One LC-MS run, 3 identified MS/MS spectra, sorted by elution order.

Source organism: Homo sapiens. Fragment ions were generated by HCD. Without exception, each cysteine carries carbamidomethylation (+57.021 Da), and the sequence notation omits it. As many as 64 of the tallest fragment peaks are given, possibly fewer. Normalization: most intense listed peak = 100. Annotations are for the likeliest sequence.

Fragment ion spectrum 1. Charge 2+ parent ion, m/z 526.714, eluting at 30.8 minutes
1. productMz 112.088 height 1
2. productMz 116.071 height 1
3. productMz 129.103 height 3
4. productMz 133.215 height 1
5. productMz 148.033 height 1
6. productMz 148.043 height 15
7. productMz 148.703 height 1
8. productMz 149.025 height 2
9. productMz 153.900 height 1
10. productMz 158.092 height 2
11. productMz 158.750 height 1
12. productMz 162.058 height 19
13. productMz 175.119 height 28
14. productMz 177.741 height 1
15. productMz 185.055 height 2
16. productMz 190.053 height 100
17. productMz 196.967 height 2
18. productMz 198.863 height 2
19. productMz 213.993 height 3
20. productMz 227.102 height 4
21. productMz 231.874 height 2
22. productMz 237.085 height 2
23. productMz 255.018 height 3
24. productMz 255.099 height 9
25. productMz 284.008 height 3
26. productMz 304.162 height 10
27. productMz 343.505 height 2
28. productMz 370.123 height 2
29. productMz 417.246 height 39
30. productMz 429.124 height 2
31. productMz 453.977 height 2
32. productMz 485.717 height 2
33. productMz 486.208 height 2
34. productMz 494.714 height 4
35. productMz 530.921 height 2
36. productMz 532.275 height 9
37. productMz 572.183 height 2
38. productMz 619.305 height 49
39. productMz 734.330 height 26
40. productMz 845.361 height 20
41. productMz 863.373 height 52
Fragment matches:
175.119 y1
304.162 y2
417.246 y3
532.275 y4
619.305 y5
734.330 y6
863.373 y7
190.053 b1
158.092 y1-NH3
845.361 y7-H2O
255.099 b2-CH4SO
370.123 b3-CH4SO
572.183 b5-CH4SO
162.058 a1
494.714 parent-CH4SO^2
112.088 imm R-NH3
Top hit: (ac)-M(ox)EDSDLER (0.99)
Source protein: Phytanoyl-CoA hydroxylase-interacting protein (PHYHIP, Q92561)
Location: 26-33

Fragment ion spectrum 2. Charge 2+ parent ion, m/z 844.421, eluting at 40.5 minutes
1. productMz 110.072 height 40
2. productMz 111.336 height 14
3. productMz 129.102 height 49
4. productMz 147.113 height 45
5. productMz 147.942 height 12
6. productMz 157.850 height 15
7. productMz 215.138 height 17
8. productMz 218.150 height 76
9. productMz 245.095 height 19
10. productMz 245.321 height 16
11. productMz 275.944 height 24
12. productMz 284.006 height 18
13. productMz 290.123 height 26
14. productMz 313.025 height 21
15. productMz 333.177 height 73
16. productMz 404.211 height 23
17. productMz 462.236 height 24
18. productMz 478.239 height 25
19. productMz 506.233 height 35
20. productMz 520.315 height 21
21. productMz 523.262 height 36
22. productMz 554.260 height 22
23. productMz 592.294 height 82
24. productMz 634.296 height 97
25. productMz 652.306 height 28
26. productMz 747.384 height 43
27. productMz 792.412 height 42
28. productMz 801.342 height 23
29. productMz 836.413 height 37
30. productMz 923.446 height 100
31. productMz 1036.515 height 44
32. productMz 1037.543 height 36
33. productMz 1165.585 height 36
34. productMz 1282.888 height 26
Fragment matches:
147.113 y1
218.150 y2
333.177 y3
404.211 y4
592.294 y6
792.412 y8
923.446 y9
462.236 y9^2
652.306 b6
129.102 y1-H2O
506.233 b5-H2O
634.296 b6-H2O
747.384 b7-H2O
1165.585 b11-H2O
215.138 a2
110.072 imm H
Top hit: EISGHQLMSLSTADAK (0.99)
Source protein: Phytanoyl-CoA hydroxylase-interacting protein (PHYHIP, Q92561)
Location: 301-316

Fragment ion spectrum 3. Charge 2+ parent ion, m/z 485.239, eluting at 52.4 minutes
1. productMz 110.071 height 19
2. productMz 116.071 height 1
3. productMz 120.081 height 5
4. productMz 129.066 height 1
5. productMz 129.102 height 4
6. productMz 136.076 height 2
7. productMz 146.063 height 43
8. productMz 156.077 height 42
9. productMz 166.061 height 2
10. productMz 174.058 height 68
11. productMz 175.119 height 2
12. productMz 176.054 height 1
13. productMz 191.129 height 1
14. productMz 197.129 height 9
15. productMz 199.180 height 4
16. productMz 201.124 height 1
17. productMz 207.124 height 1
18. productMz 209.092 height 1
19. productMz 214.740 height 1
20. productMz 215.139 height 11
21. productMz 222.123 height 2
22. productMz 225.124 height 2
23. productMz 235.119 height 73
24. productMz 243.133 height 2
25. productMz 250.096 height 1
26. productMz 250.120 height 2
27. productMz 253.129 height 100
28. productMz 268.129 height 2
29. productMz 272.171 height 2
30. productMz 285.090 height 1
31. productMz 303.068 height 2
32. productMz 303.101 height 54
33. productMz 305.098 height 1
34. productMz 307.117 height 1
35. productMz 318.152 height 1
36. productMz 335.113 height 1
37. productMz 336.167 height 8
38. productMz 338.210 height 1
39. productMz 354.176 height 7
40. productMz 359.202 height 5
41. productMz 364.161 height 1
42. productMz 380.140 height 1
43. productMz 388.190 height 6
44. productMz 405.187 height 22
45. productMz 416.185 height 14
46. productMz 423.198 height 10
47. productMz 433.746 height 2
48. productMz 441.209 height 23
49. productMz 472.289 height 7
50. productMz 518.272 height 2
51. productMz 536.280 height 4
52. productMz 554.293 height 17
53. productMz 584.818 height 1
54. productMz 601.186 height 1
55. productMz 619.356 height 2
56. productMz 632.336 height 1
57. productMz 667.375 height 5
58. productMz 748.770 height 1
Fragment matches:
156.077 y1
253.129 y2
354.176 y3
441.209 y4
554.293 y5
667.375 y6
174.058 b1
303.101 b2
416.185 b3
235.119 y2-H2O
336.167 y3-H2O
423.198 y4-H2O
536.280 y5-H2O
285.090 b2-H2O
146.063 a1
388.190 a3
201.124 int. LS
215.139 int. EL-CO
225.124 int. EL-H2O
243.133 int. EL
110.071 imm H
Top hit: (ac)-MELLSTPH (0.99)
Source protein: Phytanoyl-CoA hydroxylase-interacting protein (PHYHIP, Q92561)
Location: 1-8